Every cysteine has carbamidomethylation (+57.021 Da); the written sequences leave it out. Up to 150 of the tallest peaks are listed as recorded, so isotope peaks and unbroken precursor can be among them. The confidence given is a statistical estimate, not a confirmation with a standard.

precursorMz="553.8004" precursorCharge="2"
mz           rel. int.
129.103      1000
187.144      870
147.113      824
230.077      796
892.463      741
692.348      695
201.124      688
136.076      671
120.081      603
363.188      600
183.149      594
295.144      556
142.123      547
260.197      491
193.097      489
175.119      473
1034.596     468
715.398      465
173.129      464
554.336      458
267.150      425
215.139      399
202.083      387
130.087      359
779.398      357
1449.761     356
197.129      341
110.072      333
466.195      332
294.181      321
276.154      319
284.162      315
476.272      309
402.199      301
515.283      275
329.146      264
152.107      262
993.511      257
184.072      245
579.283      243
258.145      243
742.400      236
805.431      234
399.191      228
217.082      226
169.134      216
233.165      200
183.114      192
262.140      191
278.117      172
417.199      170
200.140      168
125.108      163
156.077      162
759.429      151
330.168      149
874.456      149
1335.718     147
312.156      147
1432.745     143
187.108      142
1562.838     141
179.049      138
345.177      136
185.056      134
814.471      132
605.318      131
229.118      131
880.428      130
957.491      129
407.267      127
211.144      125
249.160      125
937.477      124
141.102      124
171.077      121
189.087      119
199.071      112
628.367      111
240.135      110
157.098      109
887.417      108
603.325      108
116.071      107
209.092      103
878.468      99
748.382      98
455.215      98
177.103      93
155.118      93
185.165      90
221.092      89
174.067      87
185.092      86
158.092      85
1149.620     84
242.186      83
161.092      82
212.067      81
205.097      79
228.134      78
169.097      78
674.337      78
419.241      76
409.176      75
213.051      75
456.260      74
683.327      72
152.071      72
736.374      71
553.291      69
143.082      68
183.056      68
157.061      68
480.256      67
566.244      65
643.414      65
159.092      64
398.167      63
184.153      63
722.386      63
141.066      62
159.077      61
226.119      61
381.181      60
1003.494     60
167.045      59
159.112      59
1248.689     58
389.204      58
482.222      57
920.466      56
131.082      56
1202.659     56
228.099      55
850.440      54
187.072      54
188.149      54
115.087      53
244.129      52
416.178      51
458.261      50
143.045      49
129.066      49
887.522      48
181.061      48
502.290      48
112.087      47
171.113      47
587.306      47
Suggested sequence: LTSLSEISEK [very strong, 99%]
PTMs: none
Elemental formula: C47H83N11O19
Theoretical neutral mass: 1105.5867 Da
Explained intensity: 29%
Bond coverage: 9 of 9
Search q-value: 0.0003
Observed mass: 1105.586 Da
Labelled peaks:
* 129.103 = y1-H2O
* 130.087 = y1-NH3
* 147.113 = y1
* 187.144 = a2
* 188.149 = a2 iso1
* 197.129 = b2-H2O
* 215.139 = b2
* 258.145 = y2-H2O
* 276.154 = y2
* 284.162 = b3-H2O
* 312.156 = internal LSE-H2O
* 330.168 = internal LSE
* 345.177 = y3-H2O
* 363.188 = y3
* 389.204 = internal TSLS
* 417.199 = internal SLSE
* 458.261 = y4-H2O
* 476.272 = y4
* 502.290 = b5
* 587.306 = y5-H2O
* 605.318 = y5
* 674.337 = y6-H2O
* 692.348 = y6
* 805.431 = y7
* 874.456 = y8-H2O
* 892.463 = y8
* 993.511 = y9

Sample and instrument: Species in the dataset: Spodoptera frugiperda and Trichoplusia ni. Sample conditions: strain: Sf21; material: cells; extract: tryptic peptides, high pH reversed-phase prefractionated; method: MaxQuant Andromeda peak list, HCD FTMS. The protein sample was treated with trypsin for digestion. Multiply charged fragments may be listed at their singly charged m/z, since the data were charge-deconvoluted.